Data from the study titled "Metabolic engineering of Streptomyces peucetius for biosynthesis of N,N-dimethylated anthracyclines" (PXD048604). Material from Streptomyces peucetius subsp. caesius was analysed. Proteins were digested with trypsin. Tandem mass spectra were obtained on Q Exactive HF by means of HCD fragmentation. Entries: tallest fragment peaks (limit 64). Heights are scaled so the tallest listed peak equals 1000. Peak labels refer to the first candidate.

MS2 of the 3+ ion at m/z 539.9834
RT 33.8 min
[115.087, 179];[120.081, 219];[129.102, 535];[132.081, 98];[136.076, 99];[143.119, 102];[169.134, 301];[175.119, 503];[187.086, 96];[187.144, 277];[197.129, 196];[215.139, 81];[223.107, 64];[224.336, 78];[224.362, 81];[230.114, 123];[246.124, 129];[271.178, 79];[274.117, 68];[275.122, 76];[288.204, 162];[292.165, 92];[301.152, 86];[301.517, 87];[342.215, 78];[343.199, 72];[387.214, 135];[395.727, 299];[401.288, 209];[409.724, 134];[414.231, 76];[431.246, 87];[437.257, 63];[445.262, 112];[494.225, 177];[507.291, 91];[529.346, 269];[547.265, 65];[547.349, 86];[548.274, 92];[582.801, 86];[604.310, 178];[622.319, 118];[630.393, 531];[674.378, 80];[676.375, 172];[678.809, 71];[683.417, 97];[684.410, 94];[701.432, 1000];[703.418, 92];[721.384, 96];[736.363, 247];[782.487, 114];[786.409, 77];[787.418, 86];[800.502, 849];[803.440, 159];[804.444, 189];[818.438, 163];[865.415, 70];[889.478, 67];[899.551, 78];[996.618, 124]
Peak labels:
136.076 Imm-Y
169.134 PV-CO internal
175.119 y(1)+
197.129 PV internal
230.114 TQ internal
271.178 y(2)-NH3+
288.204 y(2)+
292.165 YK internal
301.152 ATQ internal
342.215 y(6)-H2O++
343.199 TQI internal
401.288 y(3)+
409.724 b(7)++
494.225 SYKD internal
507.291 b(4)+
529.346 y(4)+
604.310 b(5)-H2O+
622.319 b(5)+
630.393 y(5)+
683.417 y(6)-H2O+
684.410 y(6)-NH3+
701.432 y(6)+
782.487 y(7)-H2O+
800.502 y(7)+
818.438 b(7)+
996.618 y(9)+
Best hit: KSYKDPVVATQIIR
Confidence: high, 99%
Error: +2.1 ppm
Share of listed intensity explained: 56%
Bond coverage: 9 of 13
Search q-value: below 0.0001
Protein match: Lysyl oxidase family protein (OGH68_17655, A0ABY6IB94)
Residues: 84-97
Observed mass: 1616.928 Da
Order taken from the database: K1-K4, P6-V7